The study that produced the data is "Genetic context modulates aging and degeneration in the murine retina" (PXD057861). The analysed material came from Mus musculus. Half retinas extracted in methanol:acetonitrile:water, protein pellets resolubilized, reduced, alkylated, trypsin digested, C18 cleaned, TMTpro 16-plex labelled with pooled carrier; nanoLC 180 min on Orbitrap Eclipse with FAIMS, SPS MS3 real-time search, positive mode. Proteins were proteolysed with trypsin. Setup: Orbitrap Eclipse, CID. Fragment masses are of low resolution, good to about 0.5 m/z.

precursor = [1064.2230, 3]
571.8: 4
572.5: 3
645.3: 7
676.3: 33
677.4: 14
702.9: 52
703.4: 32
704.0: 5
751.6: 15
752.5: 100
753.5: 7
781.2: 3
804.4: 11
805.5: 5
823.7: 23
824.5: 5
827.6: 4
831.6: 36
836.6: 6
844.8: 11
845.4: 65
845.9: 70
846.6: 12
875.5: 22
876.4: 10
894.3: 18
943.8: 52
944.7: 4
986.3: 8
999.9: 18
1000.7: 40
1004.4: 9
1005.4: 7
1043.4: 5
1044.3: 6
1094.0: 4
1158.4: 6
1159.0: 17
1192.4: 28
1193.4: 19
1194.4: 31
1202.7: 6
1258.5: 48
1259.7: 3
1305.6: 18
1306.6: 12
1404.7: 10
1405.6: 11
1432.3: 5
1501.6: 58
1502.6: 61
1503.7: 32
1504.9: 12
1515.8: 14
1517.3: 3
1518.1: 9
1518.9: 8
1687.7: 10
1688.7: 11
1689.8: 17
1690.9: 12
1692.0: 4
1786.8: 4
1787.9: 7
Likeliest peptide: [TMTpro]-EK[TMTpro]EFFDVWPVLMGEAQPYSGPR [almost certain]
Chemical formula: C136[13C]14H222N30[15N]4O40S
Calculated monoisotopic mass: 3189.6454 Da
Mass error: +0.5 ppm
Share of listed intensity explained: 68%
Backbone bonds with an ion: 11 of 21
Taxon: Mus musculus
Neutral mass: 3189.647 Da
Order taken from the database: E1-F4, P9-V10, M12-G13, P17-R22
Fragment annotation: 676.3 (y6), 804.4 (y7 +Q), 875.5 (y8 +A), 1004.4 (y9 +E), 1192.4 (y11 +MG), 1305.6 (y12 +L), 1501.6 (y14 +PV), 751.6 (y14^2), 1687.7 (y15 +W), 844.8 (y15^2), 1786.8 (y16 +V), 571.8 (b4^2), 645.3 (b5^2 +F), 752.5 (b7^2 +DV), 1689.8 (b8 +W), 845.9 (b8^2), 943.8 (b10^2 +PV), 999.9 (b11^2 +L), 1094.0 (b13^2 +MG), 1159.0 (b14^2 +E), 1194.4 (b15^2 +A), 1258.5 (b16^2 +Q), 986.3 (y9-H2O), 1043.4 (y10-H2O), 1044.3 (y10-NH3), 702.9 (y13^2 or b6^2), 894.3 (y16^2 or b9^2), 1404.7 (b6 or y13), 677.4 (y6 13C), 805.5 (y7 13C), 876.4 (y8 13C), 1005.4 (y9 13C), 1193.4 (y11 13C), 1502.6 (y14 13C), 1688.7 (y15 13C), 1690.9 (b8 13C)